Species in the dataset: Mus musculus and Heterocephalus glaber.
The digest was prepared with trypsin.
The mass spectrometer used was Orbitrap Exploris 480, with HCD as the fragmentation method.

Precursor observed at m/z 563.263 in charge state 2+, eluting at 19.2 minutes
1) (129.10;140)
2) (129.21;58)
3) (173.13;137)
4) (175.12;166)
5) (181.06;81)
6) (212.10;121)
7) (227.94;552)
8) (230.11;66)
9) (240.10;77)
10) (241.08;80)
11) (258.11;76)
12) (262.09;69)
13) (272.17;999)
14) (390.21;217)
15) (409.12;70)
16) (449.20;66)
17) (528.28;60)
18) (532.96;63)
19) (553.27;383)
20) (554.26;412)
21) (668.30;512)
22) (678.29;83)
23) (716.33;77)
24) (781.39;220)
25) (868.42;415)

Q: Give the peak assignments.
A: 175.12 [y1] | 230.11 [a2] | 240.10 [b2-H2O] | 241.08 [b2-NH3] | 258.11 [b2] | 390.21 [y3] | 553.27 [y4] | 554.26 [p-H2O++] | 668.30 [y5] | 781.39 [y6] | 868.42 [y7]

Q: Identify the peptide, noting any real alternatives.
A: QESLDYSQR
Assignment confidence: firm
Alternative assignments: -